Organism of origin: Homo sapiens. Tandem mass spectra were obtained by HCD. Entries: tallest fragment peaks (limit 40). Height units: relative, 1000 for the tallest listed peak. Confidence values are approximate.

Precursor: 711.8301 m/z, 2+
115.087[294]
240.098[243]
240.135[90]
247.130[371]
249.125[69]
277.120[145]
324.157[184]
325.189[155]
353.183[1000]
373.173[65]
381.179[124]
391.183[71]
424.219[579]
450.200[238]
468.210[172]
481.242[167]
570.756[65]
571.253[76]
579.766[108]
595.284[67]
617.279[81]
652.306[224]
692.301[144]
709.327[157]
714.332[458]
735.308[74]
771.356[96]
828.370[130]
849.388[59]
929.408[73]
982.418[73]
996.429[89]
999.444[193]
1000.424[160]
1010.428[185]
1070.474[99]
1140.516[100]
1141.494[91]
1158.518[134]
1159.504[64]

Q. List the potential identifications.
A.
#1 [Gln->pyro-Glu]-QQLAGNGGPPEGSLD | firm

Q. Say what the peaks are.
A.
mz,ion
353.183,b3+
424.219,b4+
714.332,y7+
247.130,y2+
240.098,b2+
652.306,b7+
999.444,y11+
324.157,internal PPE
468.210,internal PPEGS
481.242,b5+
709.327,b8+
325.189,a3+
692.301,b8-NH3+
1158.518,b13-H2O+
828.370,y9+
381.179,internal GPPE
1070.474,y12+
771.356,y8+
617.279,y6+
982.418,y11-NH3+
391.183,y4+
595.284,b6+
373.173,y4-H2O+
1159.504,b13-NH3+

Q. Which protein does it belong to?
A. Signal transducer and activator of transcription 5A (STAT5A, P42229), residues 259 to 273; number of other genes with the same peptide: 1.

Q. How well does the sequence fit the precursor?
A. Theoretical m/z = 711.8284, thus error = +2.4 ppm.

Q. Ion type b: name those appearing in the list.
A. b2, b3, b4, b5, b6, b7 and b8.